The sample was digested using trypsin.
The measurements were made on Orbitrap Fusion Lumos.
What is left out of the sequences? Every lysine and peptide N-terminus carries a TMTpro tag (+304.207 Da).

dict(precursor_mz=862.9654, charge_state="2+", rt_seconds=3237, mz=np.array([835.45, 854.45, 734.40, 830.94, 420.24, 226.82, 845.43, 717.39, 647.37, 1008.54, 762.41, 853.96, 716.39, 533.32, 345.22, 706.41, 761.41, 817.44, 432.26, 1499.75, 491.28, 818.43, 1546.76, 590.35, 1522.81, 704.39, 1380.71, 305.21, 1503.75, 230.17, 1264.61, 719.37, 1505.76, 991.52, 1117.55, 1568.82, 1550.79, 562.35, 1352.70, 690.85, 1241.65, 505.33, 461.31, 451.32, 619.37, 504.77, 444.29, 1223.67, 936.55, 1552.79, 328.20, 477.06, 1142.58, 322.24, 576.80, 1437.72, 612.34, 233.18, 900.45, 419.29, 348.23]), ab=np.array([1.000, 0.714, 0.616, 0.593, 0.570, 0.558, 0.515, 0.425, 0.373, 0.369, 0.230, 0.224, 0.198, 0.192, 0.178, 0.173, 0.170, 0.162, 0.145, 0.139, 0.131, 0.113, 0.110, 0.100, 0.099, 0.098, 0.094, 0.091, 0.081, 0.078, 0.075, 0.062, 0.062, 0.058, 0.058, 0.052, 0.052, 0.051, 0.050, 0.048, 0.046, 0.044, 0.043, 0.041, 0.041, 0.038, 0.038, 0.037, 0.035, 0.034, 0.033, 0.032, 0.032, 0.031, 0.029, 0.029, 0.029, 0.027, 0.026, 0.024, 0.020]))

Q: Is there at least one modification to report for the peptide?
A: Negative.

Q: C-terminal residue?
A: Arginine [R].

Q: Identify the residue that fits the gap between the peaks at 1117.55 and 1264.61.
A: Observed difference: 147.06. Matching residue: phenylalanine (F). Residue mass: 147.07.

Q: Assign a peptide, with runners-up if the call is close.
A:
1. RFGVEDGSVEGLR (confidence 99%)

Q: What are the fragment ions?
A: 345.22 -> y3, 717.39 -> y7, 1117.55 -> y11, 1264.61 -> y12, 461.31 -> b1, 1008.54 -> b6, 504.77 -> b6 2+, 576.80 -> b8 2+, 1380.71 -> b10, 690.85 -> b10 2+, 1437.72 -> b11, 719.37 -> b11 2+, 328.20 -> y3-NH3, 991.52 -> b6-NH3, 1352.70 -> a10, 853.96 -> precursor-H2O 2+, 854.45 -> precursor-NH3 2+, 305.21 -> tag ion

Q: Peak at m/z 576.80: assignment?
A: That's b8 2+ at m/z 576.80, in other words the first 8 residues (RFGVEDGS), charge 2+.

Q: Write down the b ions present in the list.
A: b1, b6, b8, b10 and b11.

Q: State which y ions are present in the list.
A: y3, y7, y11 and y12.

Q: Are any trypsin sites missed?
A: 1 in total, after R1.